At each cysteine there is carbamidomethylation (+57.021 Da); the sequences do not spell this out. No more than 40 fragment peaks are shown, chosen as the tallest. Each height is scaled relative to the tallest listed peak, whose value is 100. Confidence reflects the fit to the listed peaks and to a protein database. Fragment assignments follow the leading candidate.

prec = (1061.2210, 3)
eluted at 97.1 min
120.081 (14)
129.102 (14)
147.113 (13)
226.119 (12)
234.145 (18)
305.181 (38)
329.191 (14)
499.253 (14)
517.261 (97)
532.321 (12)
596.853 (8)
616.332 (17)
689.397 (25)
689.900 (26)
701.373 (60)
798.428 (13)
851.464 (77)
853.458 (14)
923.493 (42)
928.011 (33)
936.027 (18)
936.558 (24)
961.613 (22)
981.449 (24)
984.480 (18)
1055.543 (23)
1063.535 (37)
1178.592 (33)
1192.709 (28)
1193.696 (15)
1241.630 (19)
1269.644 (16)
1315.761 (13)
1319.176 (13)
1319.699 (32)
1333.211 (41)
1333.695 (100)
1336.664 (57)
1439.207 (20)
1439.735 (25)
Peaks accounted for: imm F (120.081), y1-H2O (129.102), y1 (147.113), int PQ (226.119), y2 (234.145), y3 (305.181), b3 (329.191), y5-H2O (499.253), y5 (517.261), y11(2+) (596.853), y6 (616.332), y13(2+) (689.397), y13(2+) M+1 (689.900), b7 (701.373), b8 (798.428), y17(2+) (923.493), prec-NH3(3+) (1055.543), b12 (1178.592), y11 (1192.709), b26(2+) (1333.211), b14 (1336.664)
Potential peptides: {"TARPFGAPPPADSAPQQN[+0.9840]GQPLRPLVPDASK": "75%", "TARPFGAPPPADSAPQQ[+0.9840]NGQPLRPLVPDASK": "5%", "TARPFGAPPPADSAPQ[+0.9840]QNGQPLRPLVPDASK": "5%"}
Taxon: Homo sapiens | Precursor neutral mass: 3180.641 Da

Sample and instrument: This one is from Homo sapiens. Experimental condition: material: cultured cells; method: SILAC triplex (light, medium, heavy), Q Exactive HCD DDA; mixed cell types: embryonic stem cells, embryonic stem cell-derived MSC, bone marrow-derived MSC; extract: chromatin-bound protein fraction; fraction: 5. The digesting enzyme was trypsin. Fragmented using HCD.